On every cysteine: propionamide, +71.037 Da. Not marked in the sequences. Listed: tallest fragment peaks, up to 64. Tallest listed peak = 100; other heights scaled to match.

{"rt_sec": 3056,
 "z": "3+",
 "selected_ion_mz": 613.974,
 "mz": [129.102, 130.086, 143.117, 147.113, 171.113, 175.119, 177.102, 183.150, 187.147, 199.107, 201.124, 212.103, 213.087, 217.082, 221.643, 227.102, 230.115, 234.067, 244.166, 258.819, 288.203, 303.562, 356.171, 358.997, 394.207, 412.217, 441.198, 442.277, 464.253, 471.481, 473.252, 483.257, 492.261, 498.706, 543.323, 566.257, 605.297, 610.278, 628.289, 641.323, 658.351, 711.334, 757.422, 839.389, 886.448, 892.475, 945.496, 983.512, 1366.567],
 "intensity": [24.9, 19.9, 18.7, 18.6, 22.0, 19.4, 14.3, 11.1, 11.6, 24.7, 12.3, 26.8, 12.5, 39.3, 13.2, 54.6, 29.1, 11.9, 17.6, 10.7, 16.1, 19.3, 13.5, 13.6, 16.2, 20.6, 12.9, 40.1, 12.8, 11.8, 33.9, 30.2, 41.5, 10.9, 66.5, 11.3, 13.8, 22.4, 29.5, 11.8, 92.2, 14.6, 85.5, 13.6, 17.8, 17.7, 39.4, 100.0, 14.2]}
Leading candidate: TDTGPGVTQPEVDTPLGR (99%)
Molecular formula: C77H126N22O30
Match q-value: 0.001
From protein: Carboxylic ester hydrolase (CES3, F1MI11)
Protein positions: 28-45
Species: Bos taurus
Termini: one end was not made by the enzyme
Stretches of unproven order: T1-D2, T3-V7, T8-Q9, P15-G17
Peaks accounted for: int(LG-CO) = 143.117 | int(LG) = 171.113 | y1 = 175.119 | int(TP) = 199.107 | int(VT) = 201.124 | int(GPG) = 212.103 | b2 = 217.082 | y4++ = 221.643 | int(PE) = 227.102 | int(TQ) = 230.115 | int(PEVD) = 441.198 | y4 = 442.277 | y9-H2O++ = 483.257 | y9++ = 492.261 | y5 = 543.323 | b7-H2O = 610.278 | b7 = 628.289 | y6-NH3 = 641.323 | y6 = 658.351 | b8-H2O = 711.334 | y7 = 757.422 | b9-H2O = 839.389 | y8 = 886.448 | y9 = 983.512

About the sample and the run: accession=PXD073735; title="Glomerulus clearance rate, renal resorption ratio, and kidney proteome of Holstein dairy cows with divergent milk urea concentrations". The sample was sourced from Bos taurus. Experimental condition: strain: German Holstein; material: kidney cortex and medulla; medium: total mixed ration, 15% crude protein. Enzyme: trypsin. The peptides were measured on Q Exactive HF.